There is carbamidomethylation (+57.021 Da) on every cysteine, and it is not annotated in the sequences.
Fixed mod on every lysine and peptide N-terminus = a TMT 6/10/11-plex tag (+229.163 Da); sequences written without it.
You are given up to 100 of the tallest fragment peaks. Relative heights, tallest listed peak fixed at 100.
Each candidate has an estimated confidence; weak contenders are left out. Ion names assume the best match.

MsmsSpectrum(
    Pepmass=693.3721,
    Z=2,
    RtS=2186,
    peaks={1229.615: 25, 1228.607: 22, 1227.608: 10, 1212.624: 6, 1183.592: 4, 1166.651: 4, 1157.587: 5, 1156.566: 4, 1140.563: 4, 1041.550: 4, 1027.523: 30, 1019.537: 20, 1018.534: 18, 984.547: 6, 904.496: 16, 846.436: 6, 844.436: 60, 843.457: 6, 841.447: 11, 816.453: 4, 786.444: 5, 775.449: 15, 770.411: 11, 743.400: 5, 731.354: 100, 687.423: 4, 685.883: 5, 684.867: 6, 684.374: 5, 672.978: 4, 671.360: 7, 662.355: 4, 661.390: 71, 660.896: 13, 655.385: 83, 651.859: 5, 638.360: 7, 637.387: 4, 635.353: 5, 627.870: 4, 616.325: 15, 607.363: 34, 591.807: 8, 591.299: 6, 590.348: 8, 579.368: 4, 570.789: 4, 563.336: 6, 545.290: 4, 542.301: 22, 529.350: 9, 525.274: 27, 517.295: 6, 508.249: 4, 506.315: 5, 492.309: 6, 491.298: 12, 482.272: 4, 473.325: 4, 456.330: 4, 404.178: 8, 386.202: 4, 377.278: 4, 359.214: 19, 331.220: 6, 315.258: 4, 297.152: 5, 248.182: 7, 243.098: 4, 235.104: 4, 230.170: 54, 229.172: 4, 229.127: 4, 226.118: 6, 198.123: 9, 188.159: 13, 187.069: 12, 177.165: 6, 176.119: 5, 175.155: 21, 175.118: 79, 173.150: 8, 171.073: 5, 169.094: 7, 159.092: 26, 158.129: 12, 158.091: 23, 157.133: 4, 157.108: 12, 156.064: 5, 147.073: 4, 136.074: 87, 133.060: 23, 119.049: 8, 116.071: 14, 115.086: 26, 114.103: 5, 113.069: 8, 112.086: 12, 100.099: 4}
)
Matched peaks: 731.354 = b4 | 655.385 = y6 | 175.118 = y1 | 844.436 = b5 | 230.170 = tag ion | 1027.523 = y9 | 525.274 = y5-NH3 | 159.092 = immonium W | 158.091 = y1-NH3 | 542.301 = y5 | 359.214 = b1 | 616.325 = b3 | 157.108 = y1-H2O | 112.086 = immonium R-NH3 | 841.447 = y8 | 770.411 = y7 | 638.360 = y6-NH3 | 331.220 = a1 | 517.295 = a2 | 176.119 = y1 M+1 | 297.152 = internal-PQA | 229.127 = y2-NH3 | 545.290 = b2
Top hit: EWADLPQAAR
Assignment confidence: secure
Molecular formula: C59[13C]4H97N16[15N]O18
Monoisotopic mass: 1384.7302 Da
Precursor error: -0.4 ppm
Intensity explained: 45%
Backbone bonds with an ion: 6 of 9
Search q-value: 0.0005
Protein match: IMP--aspartate ligase (HaLaN_05812, A0A699YK69)
Residues: 45-54
Precursor neutral mass: 1384.730 Da

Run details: Digestion protease: trypsin.